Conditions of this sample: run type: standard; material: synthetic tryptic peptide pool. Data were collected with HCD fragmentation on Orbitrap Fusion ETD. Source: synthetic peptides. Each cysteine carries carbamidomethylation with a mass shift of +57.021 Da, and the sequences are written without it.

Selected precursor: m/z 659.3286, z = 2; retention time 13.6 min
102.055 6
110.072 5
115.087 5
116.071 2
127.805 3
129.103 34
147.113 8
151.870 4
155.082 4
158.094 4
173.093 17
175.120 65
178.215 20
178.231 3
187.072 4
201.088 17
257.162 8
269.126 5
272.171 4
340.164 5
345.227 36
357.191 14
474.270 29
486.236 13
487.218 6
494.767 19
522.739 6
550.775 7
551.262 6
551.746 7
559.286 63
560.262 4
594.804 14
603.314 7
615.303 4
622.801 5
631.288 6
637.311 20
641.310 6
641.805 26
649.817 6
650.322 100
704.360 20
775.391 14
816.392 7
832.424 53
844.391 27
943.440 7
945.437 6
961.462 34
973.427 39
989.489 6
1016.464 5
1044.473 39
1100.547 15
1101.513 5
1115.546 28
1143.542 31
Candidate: AEREGATEEAVR - 99%
Modified residues: none
Chemical formula: C52H88N18O22
Monoisotopic mass: 1316.6321 Da
Error: +8.0 ppm
Matched intensity: 76%
Backbone bonds with an ion: 10 of 11
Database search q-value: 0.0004
Observed mass: 1316.643 Da
Cleavage: one end was not made by the enzyme
Labelled peaks:
m/z 102.055: imm(E)
m/z 158.094: y1-NH3+
m/z 173.093: a2+
m/z 175.120: y1+
m/z 187.072: int. EG
m/z 201.088: b2+
m/z 257.162: y2-NH3+
m/z 340.164: b3-NH3+
m/z 345.227: y3+
m/z 357.191: b3+
m/z 474.270: y4+
m/z 486.236: b4+
m/z 487.218: b9++
m/z 522.739: b10++
m/z 550.775: y10-NH3++
m/z 559.286: y10++
m/z 603.314: y5+
m/z 615.303: y11-NH3++
m/z 650.322: parent-H2O++
m/z 704.360: y6+
m/z 775.391: y7+
m/z 816.392: a8+
m/z 832.424: y8+
m/z 844.391: b8+
m/z 943.440: y9-H2O+
m/z 945.437: a9+
m/z 961.462: y9+
m/z 973.427: b9+
m/z 1016.464: a10+
m/z 1044.473: b10+
m/z 1100.547: y10-NH3+
m/z 1115.546: a11+
m/z 1143.542: b11+